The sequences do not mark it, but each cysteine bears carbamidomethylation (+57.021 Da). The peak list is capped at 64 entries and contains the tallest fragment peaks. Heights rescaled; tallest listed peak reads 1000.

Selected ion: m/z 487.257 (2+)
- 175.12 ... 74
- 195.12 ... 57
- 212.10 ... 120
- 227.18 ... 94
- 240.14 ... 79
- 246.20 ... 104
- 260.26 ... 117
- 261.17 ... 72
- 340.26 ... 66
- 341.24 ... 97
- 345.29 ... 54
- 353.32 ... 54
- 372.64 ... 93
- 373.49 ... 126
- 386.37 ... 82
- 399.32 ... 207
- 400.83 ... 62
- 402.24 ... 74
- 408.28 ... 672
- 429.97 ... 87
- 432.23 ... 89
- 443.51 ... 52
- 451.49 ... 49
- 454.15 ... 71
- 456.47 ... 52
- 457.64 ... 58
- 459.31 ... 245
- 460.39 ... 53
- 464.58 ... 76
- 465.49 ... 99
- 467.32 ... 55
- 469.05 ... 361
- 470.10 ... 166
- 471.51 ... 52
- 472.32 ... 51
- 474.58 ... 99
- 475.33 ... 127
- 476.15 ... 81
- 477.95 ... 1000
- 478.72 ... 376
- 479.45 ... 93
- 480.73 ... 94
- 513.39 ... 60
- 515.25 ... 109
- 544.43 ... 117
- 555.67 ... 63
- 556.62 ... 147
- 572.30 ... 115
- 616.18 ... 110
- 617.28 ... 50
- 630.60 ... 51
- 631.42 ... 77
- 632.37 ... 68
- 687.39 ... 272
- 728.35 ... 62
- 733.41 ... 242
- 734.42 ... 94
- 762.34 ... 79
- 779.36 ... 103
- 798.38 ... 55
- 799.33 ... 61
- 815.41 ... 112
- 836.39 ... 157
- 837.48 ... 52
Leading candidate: SAQDINVAR
Confidence in the match: 99%
Elemental formula: C39H68N14O15
Calculated mass: 972.4989 Da
Order not fixed by the main ion series: S1-A2
Labelled peaks: precursor-H2O++ 477.95, y7++ 408.28, y6+ 687.39, y4+ 459.31, y5+ 572.30, y7+ 815.41, b5+ 515.25, y2+ 246.20, y1+ 175.12, b4+ 402.24, b7+ 728.35, b8+ 799.33, y7-NH3+ 798.38, y3+ 345.29, y4+ iso1 460.39

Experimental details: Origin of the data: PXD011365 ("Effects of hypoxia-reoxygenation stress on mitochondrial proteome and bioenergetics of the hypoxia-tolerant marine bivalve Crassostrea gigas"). The sample was obtained from Magallana gigas. Experimental condition: material: gill mitochondria; extract: phosphoprotein-enriched mitochondrial proteins. The proteins underwent trypsin digestion. MS2 resolution: low (0.5 m/z tolerance).